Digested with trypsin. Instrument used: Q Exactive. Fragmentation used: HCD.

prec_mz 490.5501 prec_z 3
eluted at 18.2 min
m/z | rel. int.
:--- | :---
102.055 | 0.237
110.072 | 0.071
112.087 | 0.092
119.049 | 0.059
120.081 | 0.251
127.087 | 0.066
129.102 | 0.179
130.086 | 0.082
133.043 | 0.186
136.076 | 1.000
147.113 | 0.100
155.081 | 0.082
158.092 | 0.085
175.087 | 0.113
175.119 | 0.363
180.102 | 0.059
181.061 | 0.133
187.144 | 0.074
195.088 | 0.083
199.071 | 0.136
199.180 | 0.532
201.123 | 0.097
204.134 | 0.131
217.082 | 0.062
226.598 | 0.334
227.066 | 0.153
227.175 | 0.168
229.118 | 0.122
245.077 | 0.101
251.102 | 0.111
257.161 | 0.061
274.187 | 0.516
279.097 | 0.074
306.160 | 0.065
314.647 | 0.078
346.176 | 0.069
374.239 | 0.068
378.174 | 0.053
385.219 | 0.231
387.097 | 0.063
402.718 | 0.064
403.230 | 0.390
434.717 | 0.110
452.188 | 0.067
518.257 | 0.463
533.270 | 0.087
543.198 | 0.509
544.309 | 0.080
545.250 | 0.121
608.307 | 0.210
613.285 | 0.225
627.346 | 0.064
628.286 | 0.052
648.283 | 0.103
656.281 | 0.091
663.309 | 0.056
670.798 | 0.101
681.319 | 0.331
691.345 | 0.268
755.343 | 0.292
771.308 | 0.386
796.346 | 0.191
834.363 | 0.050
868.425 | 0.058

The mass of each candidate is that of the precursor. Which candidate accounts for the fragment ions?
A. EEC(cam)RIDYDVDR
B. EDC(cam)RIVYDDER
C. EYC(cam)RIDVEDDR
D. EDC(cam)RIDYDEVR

D
b and y ion matches: 2 for A, 6 for B, 2 for C and 10 for D.

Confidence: almost certain, 99%
Fragment matches:
Imm-Y 136.076
y2 274.187
b4-H2O 543.198
y4 518.257
y3 403.230
b6-H2O 771.308
y1 175.119
y5 681.319
a1 102.055
y3-H2O 385.219
y9(2+) 613.285
y6 796.346
Imm-C(cam) 133.043
b2-H2O 227.066
int. ID 229.118
int. DC(cam)RI 545.250
int. DY-CO 251.102
b2 245.077
y10(2+) 670.798
int. ID-CO 201.123
Imm-R-NH3 112.087
b5-H2O 656.281
y8(2+) 533.270
y1-NH3 158.092
int. DY 279.097
b3-H2O 387.097
a2 217.082
y2-NH3 257.161
y5-H2O 663.309